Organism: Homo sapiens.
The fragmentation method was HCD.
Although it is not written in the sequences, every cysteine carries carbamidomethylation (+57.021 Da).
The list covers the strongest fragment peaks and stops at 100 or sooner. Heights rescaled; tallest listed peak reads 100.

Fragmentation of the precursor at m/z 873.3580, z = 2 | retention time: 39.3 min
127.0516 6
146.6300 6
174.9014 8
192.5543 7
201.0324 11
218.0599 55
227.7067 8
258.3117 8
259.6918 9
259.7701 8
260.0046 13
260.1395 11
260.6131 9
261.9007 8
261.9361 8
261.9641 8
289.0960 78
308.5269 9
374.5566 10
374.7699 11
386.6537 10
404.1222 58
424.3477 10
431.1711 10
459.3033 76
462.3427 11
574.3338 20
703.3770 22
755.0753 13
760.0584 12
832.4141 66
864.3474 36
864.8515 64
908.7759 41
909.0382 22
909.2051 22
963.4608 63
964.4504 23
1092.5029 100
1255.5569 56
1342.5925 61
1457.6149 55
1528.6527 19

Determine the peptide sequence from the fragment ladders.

The precursor is at m/z 873.3580, its charge is 2+, and its neutral mass is 1744.701 Da.

y series from the C-terminal end, starting value H2O + H+ (19.018):
y? 459.3033: +440.2855 = unidentified residues
y? 574.3338: +115.0305 = D
y? 703.3770: +129.0432 = E
y? 832.4141: +129.0371 = E
y? 963.4608: +131.0467 = M
y? 1092.5029: +129.0421 = E
y? 1255.5569: +163.0540 = Y
y? 1342.5925: +87.0356 = S
y? 1457.6149: +115.0224 = D
y? 1528.6527: +71.0378 = A
From the final y ion to the full peptide (MH+): 217.06 = a gap that could be C(+57.02) + G

b-ion ladder, read starting at the N-terminus, from a single proton (1.007):
b2 218.0599: +217.0526 = a gap that could be C(+57.02) + G
b3 289.0960: +71.0361 = A
b4 404.1222: +115.0262 = D

Sequence with mass gaps: {217.0526}ADSYEMEED{440.2855}.

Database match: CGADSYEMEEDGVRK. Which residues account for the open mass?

C[Carbamidomethyl]G weighs 217.052, for the gap of 217.0526.
GVRK weighs 440.286, for the gap of 440.2855.
Its calculated mass is 1744.703 Da, and the precursor gives 1744.701.

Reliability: 99%
Peak assignments: b2 = 218.0599, b3 = 289.0960, b4 = 404.1222, y4 = 459.3033, y5 = 574.3338, y6 = 703.3770, y7 = 832.4141, precursor-H2O^2+ = 864.3474, precursor-NH3^2+ = 864.8515, y8 = 963.4608, y9 = 1092.5029, y10 = 1255.5569, y11 = 1342.5925, y12 = 1457.6149, y13 = 1528.6527